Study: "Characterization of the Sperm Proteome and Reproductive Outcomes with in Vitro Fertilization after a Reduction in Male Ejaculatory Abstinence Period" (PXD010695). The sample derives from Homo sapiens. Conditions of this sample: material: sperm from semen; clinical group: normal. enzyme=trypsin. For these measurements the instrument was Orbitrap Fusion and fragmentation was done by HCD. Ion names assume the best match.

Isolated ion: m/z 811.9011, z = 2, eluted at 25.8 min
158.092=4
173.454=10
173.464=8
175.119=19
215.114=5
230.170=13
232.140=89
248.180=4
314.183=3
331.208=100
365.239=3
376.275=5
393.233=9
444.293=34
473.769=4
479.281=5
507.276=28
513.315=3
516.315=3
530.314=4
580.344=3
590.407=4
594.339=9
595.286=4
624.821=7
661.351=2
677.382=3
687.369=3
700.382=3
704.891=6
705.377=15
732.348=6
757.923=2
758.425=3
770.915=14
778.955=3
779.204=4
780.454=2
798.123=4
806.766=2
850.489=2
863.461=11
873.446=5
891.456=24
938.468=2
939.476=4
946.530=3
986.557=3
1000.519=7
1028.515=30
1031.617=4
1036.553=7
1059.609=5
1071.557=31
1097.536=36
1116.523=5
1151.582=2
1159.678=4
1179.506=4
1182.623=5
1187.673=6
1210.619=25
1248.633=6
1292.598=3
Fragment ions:
mz,ion
175.119,y1 +R
232.140,y2 +G
331.208,y3 +V
444.293,y4 +I
595.286,y5 +C[Trioxidation]
732.348,y6 +H
1116.523,y9 +PTW
393.233,b1 +[TMT6plex]-Y
507.276,b2 +N
705.377,b4 +PT
891.456,b5 +W
1028.515,b6 +H
1179.506,b7 +C[Trioxidation]
1292.598,b8 +I
158.092,y1-NH3
215.114,y2-NH3
314.183,y3-NH3
687.369,b4-H2O
873.446,b5-H2O
365.239,a1
479.281,a2
677.382,a4
863.461,a5
1000.519,a6
230.170,intact tag
Proposed peptide: [TMT6plex]-YNPTWHC[Trioxidation]IVGR
Posterior probability: 90%
Modified residues: a TMT 6/10/11-plex tag on the N-terminus and trioxidation on C7 | Formula: C69[13C]4H108N19[15N]O20S | Mass error: +0.2 ppm | Intensity explained: 63% | Precursor neutral mass: 1621.788 Da | Stretches of unproven order: P3-T4